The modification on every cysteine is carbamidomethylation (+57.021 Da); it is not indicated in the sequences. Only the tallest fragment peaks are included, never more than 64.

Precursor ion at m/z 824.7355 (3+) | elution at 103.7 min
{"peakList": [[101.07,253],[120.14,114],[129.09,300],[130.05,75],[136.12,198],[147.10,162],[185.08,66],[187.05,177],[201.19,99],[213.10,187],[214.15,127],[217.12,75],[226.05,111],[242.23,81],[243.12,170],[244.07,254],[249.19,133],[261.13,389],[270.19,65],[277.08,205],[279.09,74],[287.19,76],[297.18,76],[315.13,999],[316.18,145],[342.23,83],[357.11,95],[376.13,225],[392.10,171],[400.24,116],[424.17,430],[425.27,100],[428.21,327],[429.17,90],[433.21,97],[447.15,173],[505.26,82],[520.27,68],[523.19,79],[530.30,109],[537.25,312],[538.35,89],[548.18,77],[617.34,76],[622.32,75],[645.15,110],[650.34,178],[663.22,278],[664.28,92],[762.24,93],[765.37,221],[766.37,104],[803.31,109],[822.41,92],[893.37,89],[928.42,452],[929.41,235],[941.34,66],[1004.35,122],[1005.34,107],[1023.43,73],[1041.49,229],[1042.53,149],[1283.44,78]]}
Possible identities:
  ADQLPDYATDVNQLYDILYNK, 99%
Modified residues: none
Chemical formula: C111H166N26O38
Monoisotopic mass: 2471.1856 Da
Precursor error: -0.4 ppm
Share of listed intensity explained: 58%
Bonds covered: 12 of 20
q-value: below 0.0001
Observed mass: 2471.185 Da
Residues the ladder does not order: A1-D2, P5-Y7, A8-Q13
Peaks accounted for:
- b3, 315.13
- y7, 928.42
- y3, 424.17
- y2, 261.13
- b4, 428.21
- y4, 537.25
- y1-H2O, 129.09
- y2-NH3, 244.07
- y7 M+1, 929.41
- y8, 1041.49
- y6, 765.37
- imm Y, 136.12
- y5, 650.34
- b2, 187.05
- y2-H2O, 243.12
- y1, 147.10
- y8 M+1, 1042.53
- b7, 803.31
- y6 M+1, 766.37
- y3 M+1, 425.27
- b4 M+1, 429.17
- y4 M+1, 538.35
- a3, 287.19
- b3-H2O, 297.18
- b6-H2O, 622.32
- y4-NH3, 520.27

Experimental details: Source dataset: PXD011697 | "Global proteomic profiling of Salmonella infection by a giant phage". In terms of species, the sample is from Salmonella phage SPN3US. The study asks whether mass spectrometry can characterise the proteome of the giant Salmonella phage SPN3US during liquid infection of Salmonella Typhimurium. Cultures were infected with phage or mock-infected with buffer and sampled at several time points after infection. Whole-cell proteins were separated by SDS-PAGE and each lane was cut into slices for LC-MS/MS. For digestion, trypsin was used. The peptides were measured on Orbitrap Fusion Lumos. Fragments were measured at unit resolution, so match them within 0.5 m/z.